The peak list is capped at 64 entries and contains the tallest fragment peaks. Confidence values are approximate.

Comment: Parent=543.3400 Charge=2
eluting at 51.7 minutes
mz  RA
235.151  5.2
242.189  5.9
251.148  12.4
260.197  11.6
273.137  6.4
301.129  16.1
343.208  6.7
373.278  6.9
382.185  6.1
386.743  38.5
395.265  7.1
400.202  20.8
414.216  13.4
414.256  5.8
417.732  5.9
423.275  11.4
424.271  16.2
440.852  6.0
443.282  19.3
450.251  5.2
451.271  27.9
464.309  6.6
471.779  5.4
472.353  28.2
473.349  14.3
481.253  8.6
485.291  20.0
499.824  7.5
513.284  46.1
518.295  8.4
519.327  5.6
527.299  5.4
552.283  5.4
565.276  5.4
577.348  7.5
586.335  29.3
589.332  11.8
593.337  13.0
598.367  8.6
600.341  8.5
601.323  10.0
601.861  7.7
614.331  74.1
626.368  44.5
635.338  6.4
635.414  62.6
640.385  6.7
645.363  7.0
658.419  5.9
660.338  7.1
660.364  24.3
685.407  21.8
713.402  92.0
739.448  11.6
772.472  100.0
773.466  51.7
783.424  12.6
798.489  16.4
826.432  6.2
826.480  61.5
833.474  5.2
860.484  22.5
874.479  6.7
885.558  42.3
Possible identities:
1. SLLHYVLLK - likely
2. SILHYVLLK - unlikely
Neutral mass: 1084.665 Da
Marked peaks for the leading candidate: 260.197 y2, 273.137 int. HY-CO, 301.129 int. HY, 373.278 y3, 386.743 y6 2+, 414.216 int. LHY, 423.275 a4, 443.282 y7 2+, 451.271 b4, 472.353 y4, 499.824 y8 2+, 513.284 int. LHYV, 527.299 int. LLHY, 586.335 a5, 614.331 b5, 635.414 y5, 685.407 a6, 713.402 b6, 772.472 y6, 798.489 a7, 826.480 b7, 885.558 y7

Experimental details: Source organism: Adineta vaga. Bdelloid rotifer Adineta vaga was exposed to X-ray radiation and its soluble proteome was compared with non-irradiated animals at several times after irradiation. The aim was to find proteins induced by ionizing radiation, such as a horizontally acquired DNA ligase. Digested with trypsin. The instrument was timsTOF Pro.